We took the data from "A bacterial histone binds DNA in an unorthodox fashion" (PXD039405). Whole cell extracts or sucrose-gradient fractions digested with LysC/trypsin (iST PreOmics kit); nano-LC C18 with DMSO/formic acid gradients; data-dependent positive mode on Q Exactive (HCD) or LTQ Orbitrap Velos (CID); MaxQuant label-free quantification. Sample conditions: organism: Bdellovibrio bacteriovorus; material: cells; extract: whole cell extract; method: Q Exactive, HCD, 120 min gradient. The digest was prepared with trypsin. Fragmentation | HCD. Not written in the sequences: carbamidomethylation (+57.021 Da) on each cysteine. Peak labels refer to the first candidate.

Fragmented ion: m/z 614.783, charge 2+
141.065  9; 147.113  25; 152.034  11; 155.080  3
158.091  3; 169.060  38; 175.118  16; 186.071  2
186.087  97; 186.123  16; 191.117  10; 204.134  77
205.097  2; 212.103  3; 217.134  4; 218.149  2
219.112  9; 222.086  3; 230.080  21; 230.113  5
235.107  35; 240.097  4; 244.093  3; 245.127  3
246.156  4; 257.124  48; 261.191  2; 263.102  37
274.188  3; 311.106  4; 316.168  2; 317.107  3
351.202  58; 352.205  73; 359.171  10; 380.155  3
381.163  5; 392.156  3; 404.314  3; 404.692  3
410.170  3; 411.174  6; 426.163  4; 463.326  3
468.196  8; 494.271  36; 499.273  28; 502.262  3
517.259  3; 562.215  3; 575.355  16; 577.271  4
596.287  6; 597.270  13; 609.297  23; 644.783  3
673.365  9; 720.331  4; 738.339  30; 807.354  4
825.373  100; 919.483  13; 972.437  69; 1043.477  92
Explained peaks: 175.118 y(1) +R, 246.156 y(2) +A, 494.271 y(4) +TF, 609.297 y(5) +D, 738.339 y(6) +E, 825.373 y(7) +S, 972.437 y(8) +F, 1043.477 y(9) +A, 186.087 b(2) +GQ, 257.124 b(3) +A, 720.331 y(6)-H2O, 807.354 y(7)-H2O, 577.271 y(10)-H2O++, 169.060 b(2)-NH3, 240.097 b(3)-NH3, 158.091 a(2), 191.117 internal AF-CO, 219.112 internal AF, 235.107 internal FS
Interpretation: GQAFSEDTFAR, 0.99
Calculated monoisotopic mass: 1227.5520 Da
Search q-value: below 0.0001
Protein: Xanthine dehydrogenase (xdhA, Q6MJY3)
Species: Bdellovibrio bacteriovorus